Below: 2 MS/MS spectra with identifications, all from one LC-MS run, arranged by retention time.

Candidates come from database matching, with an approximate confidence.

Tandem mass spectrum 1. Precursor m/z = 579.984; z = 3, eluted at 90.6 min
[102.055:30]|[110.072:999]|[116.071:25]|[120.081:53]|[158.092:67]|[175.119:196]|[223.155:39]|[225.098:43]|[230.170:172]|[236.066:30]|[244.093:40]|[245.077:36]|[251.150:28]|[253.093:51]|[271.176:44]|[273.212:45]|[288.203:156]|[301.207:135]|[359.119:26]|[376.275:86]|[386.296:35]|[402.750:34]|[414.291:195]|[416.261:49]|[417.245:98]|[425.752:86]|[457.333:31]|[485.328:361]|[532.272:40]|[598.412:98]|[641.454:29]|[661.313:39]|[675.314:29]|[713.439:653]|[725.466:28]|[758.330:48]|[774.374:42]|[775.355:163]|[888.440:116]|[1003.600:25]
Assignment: [TMT6plex]-ALAIDHLNEDQ[Deamidated]LR
Confidence: confident, 98%
Molecular formula: C72[13C]4H125N20[15N]O25
Organism: Mus musculus
Peaks accounted for:
[102.055:30] E immonium|[110.072:999] H immonium|[116.071:25] ?|[120.081:53] ?|[158.092:67] y1-17|[175.119:196] y1|[223.155:39] int HL-28|[225.098:43] int DH-28|[230.170:172] tag ion|[236.066:30] ?|[244.093:40] int NE|[245.077:36] int ED|[251.150:28] int HL|[253.093:51] int DH|[271.176:44] y2-17|[273.212:45] a1|[288.203:156] y2|[301.207:135] b1|[359.119:26] int NED|[376.275:86] ?|[386.296:35] a2|[402.750:34] ?|[414.291:195] b2|[416.261:49] ?|[417.245:98] y3|[425.752:86] b6^2|[457.333:31] a3|[485.328:361] b3|[532.272:40] y4|[598.412:98] b4|[641.454:29] ?|[661.313:39] y5|[675.314:29] ?|[713.439:653] b5|[725.466:28] ?|[758.330:48] y6-17|[774.374:42] ?|[775.355:163] y6|[888.440:116] y7|[1003.600:25] ?

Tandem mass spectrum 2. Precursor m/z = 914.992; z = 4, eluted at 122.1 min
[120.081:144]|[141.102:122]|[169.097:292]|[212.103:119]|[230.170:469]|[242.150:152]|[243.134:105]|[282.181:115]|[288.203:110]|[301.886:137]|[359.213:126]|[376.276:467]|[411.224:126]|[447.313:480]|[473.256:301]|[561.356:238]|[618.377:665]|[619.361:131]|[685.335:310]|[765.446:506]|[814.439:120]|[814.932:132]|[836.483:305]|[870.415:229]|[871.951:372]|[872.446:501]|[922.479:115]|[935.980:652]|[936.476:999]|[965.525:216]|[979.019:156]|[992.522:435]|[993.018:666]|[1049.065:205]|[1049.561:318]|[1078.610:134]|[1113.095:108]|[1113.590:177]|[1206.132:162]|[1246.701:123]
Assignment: [TMT6plex]-ENPN[Deamidated]ANK[TMT6plex]GTLEDQIIQANPALEAFGNAK[TMT6plex] with an M+1 precursor
Confidence: fairly confident, 85%
Molecular formula: C151[13C]12H262N39[15N]3O52
Organism: Mus musculus
Peaks accounted for:
[120.081:144] F immonium|[141.102:122] int PA-28|[169.097:292] int PA|[212.103:119] int NP|[230.170:469] tag ion|[242.150:152] int QI|[243.134:105] int LE|[282.181:115] int PAL|[288.203:110] ?|[301.886:137] ?|[359.213:126] b1|[376.276:467] y1|[411.224:126] int PALE|[447.313:480] y2|[473.256:301] b2|[561.356:238] y3|[618.377:665] y4|[619.361:131] ?|[685.335:310] b4|[765.446:506] y5|[814.439:120] b11^2|[814.932:132] ?|[836.483:305] y6|[870.415:229] b6|[871.951:372] b12^2|[872.446:501] b12^2 iso1|[922.479:115] ?|[935.980:652] b13^2|[936.476:999] b13^2 iso1|[965.525:216] y7|[979.019:156] ?|[992.522:435] b14^2|[993.018:666] b14^2 iso1|[1049.065:205] b15^2|[1049.561:318] b15^2 iso1|[1078.610:134] y8|[1113.095:108] b16^2|[1113.590:177] b16^2 iso1|[1206.132:162] y21-18^2|[1246.701:123] y10

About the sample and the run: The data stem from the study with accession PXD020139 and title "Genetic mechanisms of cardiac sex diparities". Sample species: Mus musculus. Hearts lysed with or without subcellular fractionation, reduced (TCEP), alkylated (CAM), methanol/chloroform precipitated, trypsin digested, TMT 10-plex labelled (adult) or label-free (e9.5), StageTip or high-pH reversed-phase fractionated into 10 fractions, LC-MS/MS on Q Exactive HF. The sample: material: heart; mixed conditions: sexes and strains or genotypes in one TMT set; fraction: 3. Proteolytic enzyme: trypsin. Acquired on Q Exactive HF with HCD.